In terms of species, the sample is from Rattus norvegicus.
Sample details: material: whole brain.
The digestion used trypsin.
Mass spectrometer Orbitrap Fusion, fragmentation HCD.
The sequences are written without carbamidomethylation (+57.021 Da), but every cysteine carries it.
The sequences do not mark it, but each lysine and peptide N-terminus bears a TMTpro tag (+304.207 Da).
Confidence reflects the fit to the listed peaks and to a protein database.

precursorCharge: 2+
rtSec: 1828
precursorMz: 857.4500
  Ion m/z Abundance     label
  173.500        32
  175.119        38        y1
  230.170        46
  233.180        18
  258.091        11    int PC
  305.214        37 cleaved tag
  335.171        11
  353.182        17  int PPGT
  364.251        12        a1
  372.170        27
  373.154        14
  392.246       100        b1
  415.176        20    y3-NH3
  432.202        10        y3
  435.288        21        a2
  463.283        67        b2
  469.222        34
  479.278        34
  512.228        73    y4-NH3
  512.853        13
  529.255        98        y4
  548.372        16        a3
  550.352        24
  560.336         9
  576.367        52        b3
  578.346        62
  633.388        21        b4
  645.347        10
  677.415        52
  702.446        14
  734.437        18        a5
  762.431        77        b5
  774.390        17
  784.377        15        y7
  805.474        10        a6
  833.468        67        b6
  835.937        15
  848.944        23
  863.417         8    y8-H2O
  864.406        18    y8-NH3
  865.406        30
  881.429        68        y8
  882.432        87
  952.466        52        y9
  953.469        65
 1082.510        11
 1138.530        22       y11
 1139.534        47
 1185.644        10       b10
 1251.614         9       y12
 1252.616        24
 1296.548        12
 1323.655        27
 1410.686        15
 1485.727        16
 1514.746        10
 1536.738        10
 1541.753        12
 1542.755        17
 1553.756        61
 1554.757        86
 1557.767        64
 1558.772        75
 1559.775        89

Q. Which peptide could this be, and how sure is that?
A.
  SALGEAPPGTPPCR, 0.99

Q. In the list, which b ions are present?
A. b1, b2, b3, b4, b5, b6 and b10.